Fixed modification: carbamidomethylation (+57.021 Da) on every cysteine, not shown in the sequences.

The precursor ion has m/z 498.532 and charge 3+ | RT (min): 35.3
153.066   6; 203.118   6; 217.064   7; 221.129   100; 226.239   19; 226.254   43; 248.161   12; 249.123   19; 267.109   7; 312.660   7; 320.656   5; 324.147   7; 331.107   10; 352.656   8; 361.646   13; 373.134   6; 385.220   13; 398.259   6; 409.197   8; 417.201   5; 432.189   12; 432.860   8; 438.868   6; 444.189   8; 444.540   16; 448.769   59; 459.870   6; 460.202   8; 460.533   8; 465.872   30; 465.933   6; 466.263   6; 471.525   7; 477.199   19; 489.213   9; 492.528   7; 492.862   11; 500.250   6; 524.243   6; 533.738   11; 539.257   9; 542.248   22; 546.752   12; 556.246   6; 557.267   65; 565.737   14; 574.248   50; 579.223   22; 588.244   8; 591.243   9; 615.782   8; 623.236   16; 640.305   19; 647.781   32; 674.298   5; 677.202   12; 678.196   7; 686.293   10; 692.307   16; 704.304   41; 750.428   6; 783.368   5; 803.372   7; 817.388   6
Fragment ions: a2 221.129; y2 248.161; b2 249.123; y6-CH4SO++ 320.656; y6++ 352.656; y3 385.220; y7++ 409.197; int(NLM(ox)G) 432.189; parent-H3PO4+++ 465.872; parent-CH4SO+++ 477.199; parent-H2O+++ 492.528; parent-H2O+++ 13C 492.862; y4 500.250; y5-H2O 539.257; y5 557.267; y10-H3PO4++ 574.248; b5-H3PO4 579.223; y10++ 623.236; y6-CH4SO 640.305; y11-H3PO4++ 647.781; b5 677.202; y6-H2O 686.293; b6-H3PO4 692.307; y6 704.304; y7 817.388
First choice: TFS(ph)M(ox)NLM(ox)GDHTK (confident, 99%)
Formula: C58H93N16O24PS2; Share of listed intensity explained: 57%; Bond coverage: 7 of 11; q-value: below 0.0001; Precursor neutral mass: 1492.574 Da

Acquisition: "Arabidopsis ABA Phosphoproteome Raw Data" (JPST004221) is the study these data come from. The sample is from Arabidopsis thaliana. Recorded for this sample: strain: Col-0; genotype: wild type; material: root; treatment: abscisic acid (ABA); dose: 50 µM; time: 0 min; extract: phosphopeptide enrichment (HAMMOC). Proteins were subjected to digestion with trypsin. The mass spectrometer used was Q Exactive, with HCD as the fragmentation method.